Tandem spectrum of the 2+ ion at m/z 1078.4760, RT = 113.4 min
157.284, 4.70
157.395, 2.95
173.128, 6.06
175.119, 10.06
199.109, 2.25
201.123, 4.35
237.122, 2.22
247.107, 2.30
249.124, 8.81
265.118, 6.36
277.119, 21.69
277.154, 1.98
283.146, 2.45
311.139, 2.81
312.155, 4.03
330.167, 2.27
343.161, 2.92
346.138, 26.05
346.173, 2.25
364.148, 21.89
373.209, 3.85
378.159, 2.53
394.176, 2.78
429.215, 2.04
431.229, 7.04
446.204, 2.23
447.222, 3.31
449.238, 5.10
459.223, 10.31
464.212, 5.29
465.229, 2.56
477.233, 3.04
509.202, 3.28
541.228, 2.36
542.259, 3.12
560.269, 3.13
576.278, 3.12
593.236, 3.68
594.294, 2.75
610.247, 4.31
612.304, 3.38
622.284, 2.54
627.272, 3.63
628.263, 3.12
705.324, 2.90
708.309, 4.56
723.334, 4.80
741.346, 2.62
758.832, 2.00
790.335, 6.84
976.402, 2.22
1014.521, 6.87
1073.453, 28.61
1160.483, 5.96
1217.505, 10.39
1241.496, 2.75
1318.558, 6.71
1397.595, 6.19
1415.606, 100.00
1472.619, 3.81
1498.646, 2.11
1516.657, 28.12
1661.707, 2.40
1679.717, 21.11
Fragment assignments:
175.12  y1 +R
464.21  y4 +SSD
627.27  y5 +Y
790.34  y6 +Y
976.40  y8 +GE
1073.45  y9 +P
1160.48  y10 +S
1217.51  y11 +G
1318.56  y12 +T
1415.61  y13 +P
708.31  y13²⁺
1516.66  y14 +T
758.83  y14²⁺
1679.72  y15 +Y
277.12  b2 +FE
364.15  b3 +S
477.23  b4 +I
741.35  b6 +YT
446.20  y4-H2O
610.25  y5-NH3
1397.60  y13-H2O
1498.65  y14-H2O
1661.71  y15-H2O
346.14  b3-H2O
459.22  b4-H2O
622.28  b5-H2O
723.33  b6-H2O
249.12  a2
449.24  a4
173.13  internal SI-CO
199.11  internal TP
201.12  internal SI
237.12  internal YT-CO
247.11  internal YT-H2O
265.12  internal YT
277.15  internal IY
312.16  internal ESI-H2O
330.17  internal ESI
343.16  internal PTGS
Peptide call: FESIYTPTGSPGEYYSSDR (confident)
Mods: none
Elemental formula: C96H134N22O35
Monoisotopic mass: 2154.9382 Da
Intensity explained: 83%
Cleavages seen: 14 of 18
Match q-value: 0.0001
Protein: Extracellular fatty acid-binding protein-like (LOC100232025, A0A674HBS9)
Residues: 110-128
Species: Taeniopygia guttata
Observed mass: 2154.937 Da

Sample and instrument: Sample origin: Taeniopygia guttata. The sample: run type: fraction series; extract: RIPA buffer protein extract, SDS-PAGE in-gel tryptic digest. For digestion, trypsin was used. Fragmentation by HCD; spectra measured on Q Exactive.